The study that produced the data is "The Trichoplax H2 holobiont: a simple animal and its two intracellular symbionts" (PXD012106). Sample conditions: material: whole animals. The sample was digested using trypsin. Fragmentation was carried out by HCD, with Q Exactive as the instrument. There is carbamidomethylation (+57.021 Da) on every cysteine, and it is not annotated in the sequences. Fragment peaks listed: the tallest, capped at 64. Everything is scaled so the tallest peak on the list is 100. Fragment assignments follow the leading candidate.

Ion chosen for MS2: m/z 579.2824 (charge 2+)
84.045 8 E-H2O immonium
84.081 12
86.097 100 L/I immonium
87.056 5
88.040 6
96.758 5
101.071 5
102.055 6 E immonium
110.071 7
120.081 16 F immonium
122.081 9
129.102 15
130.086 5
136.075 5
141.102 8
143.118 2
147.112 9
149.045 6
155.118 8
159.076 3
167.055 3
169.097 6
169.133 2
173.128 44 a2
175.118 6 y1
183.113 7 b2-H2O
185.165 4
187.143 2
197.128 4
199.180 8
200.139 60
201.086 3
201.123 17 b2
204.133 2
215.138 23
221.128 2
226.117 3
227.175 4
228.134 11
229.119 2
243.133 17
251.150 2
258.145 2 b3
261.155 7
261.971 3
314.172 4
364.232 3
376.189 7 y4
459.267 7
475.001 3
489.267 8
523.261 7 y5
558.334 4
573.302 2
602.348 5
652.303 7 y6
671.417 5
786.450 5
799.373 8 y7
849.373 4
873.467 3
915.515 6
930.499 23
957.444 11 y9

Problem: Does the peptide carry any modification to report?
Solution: None.

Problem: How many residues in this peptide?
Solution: Its length is 11 residues.

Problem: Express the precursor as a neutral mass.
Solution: Subtract 1.00728 from the m/z and multiply the result by 2: 1156.550 Da.

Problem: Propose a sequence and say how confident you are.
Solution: SLGTFEFGGSR
Confidence: near certain

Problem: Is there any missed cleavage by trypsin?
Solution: No site was missed.